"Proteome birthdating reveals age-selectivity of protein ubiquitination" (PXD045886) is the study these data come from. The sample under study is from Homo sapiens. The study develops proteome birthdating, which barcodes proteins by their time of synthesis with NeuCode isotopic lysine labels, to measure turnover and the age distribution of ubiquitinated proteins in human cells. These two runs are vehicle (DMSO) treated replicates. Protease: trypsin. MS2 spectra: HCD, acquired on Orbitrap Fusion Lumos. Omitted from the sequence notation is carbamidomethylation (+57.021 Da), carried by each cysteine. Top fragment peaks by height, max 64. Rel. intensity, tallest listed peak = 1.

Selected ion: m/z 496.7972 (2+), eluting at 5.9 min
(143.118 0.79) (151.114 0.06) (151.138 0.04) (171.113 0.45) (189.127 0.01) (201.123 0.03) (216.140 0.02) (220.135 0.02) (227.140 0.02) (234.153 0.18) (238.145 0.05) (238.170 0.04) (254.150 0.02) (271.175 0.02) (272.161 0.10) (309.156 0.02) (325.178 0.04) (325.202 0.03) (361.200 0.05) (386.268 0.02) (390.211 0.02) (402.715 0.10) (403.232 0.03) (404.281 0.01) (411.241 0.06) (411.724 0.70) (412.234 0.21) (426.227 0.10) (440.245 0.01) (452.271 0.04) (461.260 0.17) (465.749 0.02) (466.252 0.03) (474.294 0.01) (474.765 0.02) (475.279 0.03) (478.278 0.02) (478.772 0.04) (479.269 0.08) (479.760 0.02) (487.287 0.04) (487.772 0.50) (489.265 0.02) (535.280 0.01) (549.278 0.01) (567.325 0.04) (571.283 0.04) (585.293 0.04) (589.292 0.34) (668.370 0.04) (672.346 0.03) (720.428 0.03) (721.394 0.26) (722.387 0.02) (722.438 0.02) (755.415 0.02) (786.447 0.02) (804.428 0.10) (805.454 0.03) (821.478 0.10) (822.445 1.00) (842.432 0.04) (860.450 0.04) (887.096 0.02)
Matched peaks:
151.14 y1
238.17 y2
325.20 y3
171.11 b2
272.16 b3
404.28 b4
805.45 y7-NH3
403.23 y7-NH3^2
452.27 y8-H2O^2
254.15 b3-H2O
386.27 b4-H2O
143.12 a2
Top hit: AVTK(+4.03)YTSSK(+4.03)
Estimated confidence: 0.99
Modifications: a SILAC label on K4 and a SILAC label on K9
Monoisotopic mass: 991.5790 Da
Error: +0.9 ppm
Share of listed intensity explained: 25%
Bonds covered: 6 of 8
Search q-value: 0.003
Neutral mass: 991.580 Da